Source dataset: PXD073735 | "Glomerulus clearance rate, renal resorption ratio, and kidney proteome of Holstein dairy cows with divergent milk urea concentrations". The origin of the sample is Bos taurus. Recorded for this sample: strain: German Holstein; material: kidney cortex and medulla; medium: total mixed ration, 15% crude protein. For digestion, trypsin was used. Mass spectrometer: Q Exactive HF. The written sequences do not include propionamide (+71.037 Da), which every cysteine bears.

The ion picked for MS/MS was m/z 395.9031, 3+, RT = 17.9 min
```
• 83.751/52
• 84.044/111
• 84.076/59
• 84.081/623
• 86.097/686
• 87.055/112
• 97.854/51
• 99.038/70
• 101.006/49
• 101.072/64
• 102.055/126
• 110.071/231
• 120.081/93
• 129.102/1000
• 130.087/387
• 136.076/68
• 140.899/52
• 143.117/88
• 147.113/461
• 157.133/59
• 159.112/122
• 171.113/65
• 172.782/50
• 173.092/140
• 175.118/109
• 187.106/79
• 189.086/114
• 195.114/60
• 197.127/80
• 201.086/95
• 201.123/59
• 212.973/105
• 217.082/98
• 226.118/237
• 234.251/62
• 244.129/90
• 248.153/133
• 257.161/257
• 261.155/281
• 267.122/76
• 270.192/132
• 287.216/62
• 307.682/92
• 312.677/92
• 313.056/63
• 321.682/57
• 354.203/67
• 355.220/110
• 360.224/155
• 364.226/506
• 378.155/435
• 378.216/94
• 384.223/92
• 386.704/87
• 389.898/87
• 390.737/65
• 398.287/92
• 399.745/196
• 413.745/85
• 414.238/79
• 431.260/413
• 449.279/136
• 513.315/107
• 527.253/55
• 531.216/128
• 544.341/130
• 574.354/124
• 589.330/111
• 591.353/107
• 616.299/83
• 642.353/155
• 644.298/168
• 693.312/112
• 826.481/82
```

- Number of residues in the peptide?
  Length: 10 residues.

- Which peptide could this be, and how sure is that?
  RLKDELAVNK - 99%

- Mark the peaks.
  129.102	y1-18
86.097	imm. L/I
84.081	imm. K-17
147.113	y1
431.260	y4
130.087	y1-17
261.155	y2
257.161	b4^2
642.353	b5
360.224	y3
248.153	b4-18^2
270.192	b2
544.341	y5
102.055	imm. E
87.055	imm. N
84.044	imm. E-18
513.315	b4
398.287	b3
312.677	b5-18^2
244.129	y2-17
389.898	precursor-18^3
413.745	b7^2
826.481	b7
414.238	y4-17
321.682	b5^2

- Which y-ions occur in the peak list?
  y1, y2, y3, y4 and y5.